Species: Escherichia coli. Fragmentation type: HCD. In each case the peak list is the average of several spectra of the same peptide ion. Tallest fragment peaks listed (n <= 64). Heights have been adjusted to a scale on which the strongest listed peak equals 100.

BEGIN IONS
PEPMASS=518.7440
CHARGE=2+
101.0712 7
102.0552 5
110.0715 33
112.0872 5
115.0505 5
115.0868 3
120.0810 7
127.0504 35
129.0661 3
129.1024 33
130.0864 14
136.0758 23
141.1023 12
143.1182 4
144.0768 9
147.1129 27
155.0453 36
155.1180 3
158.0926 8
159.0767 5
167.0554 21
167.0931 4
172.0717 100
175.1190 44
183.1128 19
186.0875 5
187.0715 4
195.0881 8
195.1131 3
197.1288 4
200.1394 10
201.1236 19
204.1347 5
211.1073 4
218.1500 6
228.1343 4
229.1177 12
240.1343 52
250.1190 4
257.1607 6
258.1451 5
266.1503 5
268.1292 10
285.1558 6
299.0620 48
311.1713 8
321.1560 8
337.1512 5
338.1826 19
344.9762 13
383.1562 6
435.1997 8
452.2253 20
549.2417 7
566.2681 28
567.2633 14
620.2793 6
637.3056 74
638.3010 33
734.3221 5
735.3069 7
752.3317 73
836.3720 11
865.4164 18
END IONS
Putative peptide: GNLDANNYR
Assignment confidence: 75%
Lower-ranked matches: GNIDANNYR (prob. 25%)
Identified fragments, assuming the first: 112.0872 is imm(R-NH3); 136.0758 is imm(Y); 144.0768 is a2; 155.0453 is b2-NH3; 158.0926 is y1-NH3; 159.0767 is internal DA-CO; 172.0717 is b2; 175.1190 is y1; 186.0875 is internal AN; 187.0715 is internal DA; 200.1394 is internal NL-CO; 201.1236 is internal LD-CO; 228.1343 is internal NL; 229.1177 is internal LD; 257.1607 is a3; 268.1292 is b3-NH3; 285.1558 is b3; 321.1560 is y2-NH3; 338.1826 is y2; 383.1562 is b4-NH3; 435.1997 is y3-NH3; 452.2253 is y3; 549.2417 is y4-NH3; 566.2681 is y4; 567.2633 is y4 isotope; 620.2793 is y5-NH3; 637.3056 is y5; 638.3010 is y5 isotope; 734.3221 is y6-H2O; 735.3069 is y6-NH3; 752.3317 is y6; 865.4164 is y7